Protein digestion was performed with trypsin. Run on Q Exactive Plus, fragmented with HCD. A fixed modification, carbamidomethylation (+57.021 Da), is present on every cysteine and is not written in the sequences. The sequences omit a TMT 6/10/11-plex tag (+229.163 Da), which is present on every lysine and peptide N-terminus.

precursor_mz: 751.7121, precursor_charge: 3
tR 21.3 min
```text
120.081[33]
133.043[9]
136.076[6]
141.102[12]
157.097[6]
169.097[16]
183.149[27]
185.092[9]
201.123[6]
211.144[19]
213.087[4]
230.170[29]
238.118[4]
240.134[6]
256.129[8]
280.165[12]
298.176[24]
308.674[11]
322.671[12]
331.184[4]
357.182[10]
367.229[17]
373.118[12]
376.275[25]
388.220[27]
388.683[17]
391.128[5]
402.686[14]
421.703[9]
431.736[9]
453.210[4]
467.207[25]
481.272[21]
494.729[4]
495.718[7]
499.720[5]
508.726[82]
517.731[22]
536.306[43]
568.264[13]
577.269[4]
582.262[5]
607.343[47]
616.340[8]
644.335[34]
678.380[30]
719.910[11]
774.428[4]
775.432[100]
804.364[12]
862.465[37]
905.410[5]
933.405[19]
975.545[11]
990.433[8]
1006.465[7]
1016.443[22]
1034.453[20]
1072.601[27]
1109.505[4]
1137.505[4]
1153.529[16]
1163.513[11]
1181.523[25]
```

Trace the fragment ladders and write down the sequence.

Neutral mass 2252.114 Da (precursor m/z 751.7121, 3+).

y ladder as read from the C-terminus, with water plus a proton (19.018) as the base:
y1 376.275: +357.257 = K(+229.16)
y2 536.306: +160.031 = C(+57.02)
y3 607.343: +71.037 = A
y4 678.380: +71.037 = A
y5 775.432: +97.052 = P
y6 862.465: +87.033 = S
y7 975.545: +113.080 = L/I
y8 1072.601: +97.056 = P
Last y -> MH+ (whole peptide): 1180.52 = a gap, left open

From the N-terminus, the b series, with one proton (1.007) as its origin:
b1 367.229: +366.222 = H with the terminal +229.16
b2 481.272: +114.043 = N
b3 644.335: +163.063 = Y
b4 804.364: +160.029 = C(+57.02)
b5 933.405: +129.041 = E
b6 1034.453: +101.048 = T
b7 1181.523: +147.070 = F

Spectrum assigned to HNYCETFPLSPAACK (calc. 2252.112 Da). Telling L from I takes more than these masses.

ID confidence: near certain
Matched peaks: y5+ (775.43); b6-H2O++ (508.73); y3+ (607.34); y2+ (536.31); y6+ (862.47); b3+ (644.34); immonium F (120.08); y4+ (678.38); tag ion (230.17); int PL-CO (183.15); y5++ (388.22); y8+ (1072.60); b5++ (467.21); b7+ (1181.52); y1+ (376.28); int PLS (298.18); b6++ (517.73); b6-H2O+ (1016.44); b2+ (481.27); b6+ (1034.45); int PL (211.14); b5+ (933.41); b1+ (367.23); int PA (169.10); a7+ (1153.53); b4++ (402.69); int PA-CO (141.10); int CET-H2O (373.12); b4+ (804.36); b3++ (322.67); int PLS-H2O (280.17); y7+ (975.55); b7-H2O+ (1163.51); y6++ (431.74); int SP (185.09); immonium C(cam) (133.04); a3+ (616.34); int SPA (256.13); a6+ (1006.47); int PAA (240.13); immonium Y (136.08); int SP-CO (157.10); int LS (201.12); a5+ (905.41); int CET (391.13); b7-H2O++ (582.26); int SPA-H2O (238.12)